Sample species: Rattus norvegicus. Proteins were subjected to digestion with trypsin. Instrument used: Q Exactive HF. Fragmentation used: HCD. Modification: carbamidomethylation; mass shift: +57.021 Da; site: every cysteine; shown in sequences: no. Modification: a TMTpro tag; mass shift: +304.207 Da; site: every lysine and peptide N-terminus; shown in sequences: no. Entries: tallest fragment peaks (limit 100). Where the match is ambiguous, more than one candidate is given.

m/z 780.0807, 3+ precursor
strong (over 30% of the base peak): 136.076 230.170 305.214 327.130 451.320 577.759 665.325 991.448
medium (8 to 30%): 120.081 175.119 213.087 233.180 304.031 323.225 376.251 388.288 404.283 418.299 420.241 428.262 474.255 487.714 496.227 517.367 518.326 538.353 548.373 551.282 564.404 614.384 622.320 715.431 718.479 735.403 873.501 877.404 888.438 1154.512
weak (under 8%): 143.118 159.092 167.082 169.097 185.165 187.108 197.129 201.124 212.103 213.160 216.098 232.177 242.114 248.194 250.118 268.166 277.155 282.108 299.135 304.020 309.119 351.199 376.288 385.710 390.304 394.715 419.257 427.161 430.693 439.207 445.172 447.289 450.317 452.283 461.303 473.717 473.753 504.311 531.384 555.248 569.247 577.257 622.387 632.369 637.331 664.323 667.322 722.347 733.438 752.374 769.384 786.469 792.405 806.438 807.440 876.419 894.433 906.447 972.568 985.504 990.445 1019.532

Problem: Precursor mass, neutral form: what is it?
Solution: In daltons, 2337.220, from (m/z − 1.00728) × 3.

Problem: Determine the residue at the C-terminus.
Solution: Lysine, i.e. K.

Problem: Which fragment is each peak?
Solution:
665.325 → b3
451.320 → y1
136.076 → Imm-Y
327.130 → internal NPD
991.448 → b6
305.214 → tag ion
614.384 → y2
420.241 → b1
877.404 → b5
551.282 → b2
715.431 → y3
1154.512 → b7
873.501 → y5
786.469 → y4
972.568 → y6
637.331 → a3

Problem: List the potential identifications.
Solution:
1) DMNPDNYLVVSATYK [99%]

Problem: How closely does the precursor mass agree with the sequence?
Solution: Calculated m/z: 780.0797; error: +1.3 ppm.

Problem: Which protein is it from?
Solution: Similar to growth arrest-specific protein 2-mouse (Predicted), isoform CRA_b (Gas2, A6JBH5), residues 294 to 308.

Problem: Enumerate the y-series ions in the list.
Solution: y1, y2, y3, y4, y5 and y6.